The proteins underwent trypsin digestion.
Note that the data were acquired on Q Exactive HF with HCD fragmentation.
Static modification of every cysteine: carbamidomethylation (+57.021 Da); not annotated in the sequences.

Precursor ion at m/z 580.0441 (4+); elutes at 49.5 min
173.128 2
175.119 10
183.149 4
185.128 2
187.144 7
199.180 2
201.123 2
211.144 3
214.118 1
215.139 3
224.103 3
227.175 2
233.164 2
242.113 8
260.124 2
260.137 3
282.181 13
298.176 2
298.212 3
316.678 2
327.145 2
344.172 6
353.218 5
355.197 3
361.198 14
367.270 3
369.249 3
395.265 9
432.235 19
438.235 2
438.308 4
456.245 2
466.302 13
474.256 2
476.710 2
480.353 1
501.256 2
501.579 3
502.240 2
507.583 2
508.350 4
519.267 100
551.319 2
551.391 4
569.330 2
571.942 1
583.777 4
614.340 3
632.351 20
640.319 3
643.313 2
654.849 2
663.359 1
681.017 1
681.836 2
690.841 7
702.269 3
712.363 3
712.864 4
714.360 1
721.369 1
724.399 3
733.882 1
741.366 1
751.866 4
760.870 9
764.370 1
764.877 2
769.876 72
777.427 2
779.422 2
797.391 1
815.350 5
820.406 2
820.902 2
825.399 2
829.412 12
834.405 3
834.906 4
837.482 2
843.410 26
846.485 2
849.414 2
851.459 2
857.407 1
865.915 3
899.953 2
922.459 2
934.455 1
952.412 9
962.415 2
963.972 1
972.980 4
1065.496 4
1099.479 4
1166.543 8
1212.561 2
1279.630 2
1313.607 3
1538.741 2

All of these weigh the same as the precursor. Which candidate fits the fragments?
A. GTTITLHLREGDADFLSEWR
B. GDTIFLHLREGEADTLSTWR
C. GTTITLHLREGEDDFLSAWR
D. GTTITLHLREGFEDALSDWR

The answer is C.

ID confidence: firm, 99%
Identified fragments: 173.128 [internal-LS-CO] | 175.119 [y1] | 187.144 [internal-TI-CO] | 201.123 [internal-LS] | 215.139 [internal-TI] | 242.113 [b3-H2O] | 260.124 [b3] | 260.137 [y4^2+] | 316.678 [y5^2+] | 344.172 [y2-NH3] | 355.197 [b4-H2O] | 361.198 [y2] | 432.235 [y3] | 456.245 [b5-H2O] | 474.256 [b5] | 501.256 [y4-H2O] | 502.240 [y4-NH3] | 519.267 [y4] | 569.330 [b6-H2O] | 614.340 [y5-H2O] | 632.351 [y5] | 654.849 [b12^2+] | 712.363 [b13^2+] | 712.864 [b13^2+ isotope] | 724.399 [b7] | 760.870 [b14-H2O^2+] | 769.876 [b14^2+] | 779.422 [y6] | 797.391 [y13^2+] | 834.405 [b15-H2O^2+] | 834.906 [b15-H2O^2+ isotope] | 837.482 [b8] | 843.410 [b15^2+] | 857.407 [y14-NH3^2+] | 865.915 [y14^2+] | 899.953 [b16^2+] | 922.459 [y15^2+] | 934.455 [b17-H2O^2+] | 963.972 [y16-H2O^2+] | 972.980 [y16^2+] | 1538.741 [b14]